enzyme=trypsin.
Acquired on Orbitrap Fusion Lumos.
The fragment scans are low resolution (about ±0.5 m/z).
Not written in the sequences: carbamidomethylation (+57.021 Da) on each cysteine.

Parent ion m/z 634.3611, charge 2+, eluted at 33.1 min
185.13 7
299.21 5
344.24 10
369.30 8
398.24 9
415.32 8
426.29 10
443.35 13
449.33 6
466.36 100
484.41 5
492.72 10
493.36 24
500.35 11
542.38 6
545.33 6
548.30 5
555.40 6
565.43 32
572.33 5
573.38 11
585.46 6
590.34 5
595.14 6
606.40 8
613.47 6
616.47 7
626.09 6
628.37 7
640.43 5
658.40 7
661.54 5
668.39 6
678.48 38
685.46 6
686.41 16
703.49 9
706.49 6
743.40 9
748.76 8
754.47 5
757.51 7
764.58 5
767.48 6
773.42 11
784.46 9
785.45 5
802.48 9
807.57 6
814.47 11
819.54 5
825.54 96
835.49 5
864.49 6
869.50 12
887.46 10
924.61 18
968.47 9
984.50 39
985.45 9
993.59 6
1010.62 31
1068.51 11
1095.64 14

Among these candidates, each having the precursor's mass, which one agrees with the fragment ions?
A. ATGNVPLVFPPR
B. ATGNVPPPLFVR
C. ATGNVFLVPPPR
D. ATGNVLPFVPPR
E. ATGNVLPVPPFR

Option C. Count the b and y ions that match: 7 for A, 6 for B, 13 for C, 7 for D and 6 for E.

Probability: 99%
Peak labels:
b(4)	344.24
y(3)	369.30
a(5)	415.32
b(5)-NH3	426.29
b(5)	443.35
y(4)-NH3	449.33
y(4)	466.36
y(5)	565.43
b(6)-H2O	572.33
b(6)-NH3	573.38
b(6)	590.34
y(6)-NH3	661.54
y(6)	678.48
b(7)-H2O	685.46
b(7)-NH3	686.41
b(7)	703.49
b(8)-H2O	784.46
b(8)	802.48
y(7)-H2O	807.57
y(7)	825.54
y(8)	924.61
y(10)	1095.64